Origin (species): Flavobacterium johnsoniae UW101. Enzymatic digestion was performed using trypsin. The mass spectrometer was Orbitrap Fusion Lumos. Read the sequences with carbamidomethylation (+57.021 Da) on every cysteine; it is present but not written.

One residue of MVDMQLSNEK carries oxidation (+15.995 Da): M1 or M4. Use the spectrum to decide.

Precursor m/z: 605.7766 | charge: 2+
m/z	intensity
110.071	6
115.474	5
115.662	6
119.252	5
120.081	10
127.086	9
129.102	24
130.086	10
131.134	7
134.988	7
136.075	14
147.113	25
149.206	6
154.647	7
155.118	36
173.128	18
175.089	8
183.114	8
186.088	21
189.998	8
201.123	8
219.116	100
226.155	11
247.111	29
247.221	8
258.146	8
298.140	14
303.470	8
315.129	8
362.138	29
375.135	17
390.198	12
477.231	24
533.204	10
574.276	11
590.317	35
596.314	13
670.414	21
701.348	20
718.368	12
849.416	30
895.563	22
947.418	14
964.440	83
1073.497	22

Ion(s) b2 at 247.111, y7 at 849.416 and y8 at 964.440: match for M1, no match for M4. M[Oxidation]VDMQLSNEK, with M1 as the site.

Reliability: secure
Fragment ions: y1-H2O 129.10, y1-NH3 130.09, y1 147.11, internal-LS-CO 173.13, b2-CH4SO 183.11, internal-LS 201.12, a2 219.12, b2 247.11, y2-H2O 258.15, b3-CH4SO 298.14, b3 362.14, internal-DMQ 375.14, y3 390.20, y4 477.23, y5 590.32, y6-NH3 701.35, y6 718.37, y7 849.42, y8-NH3 947.42, y8 964.44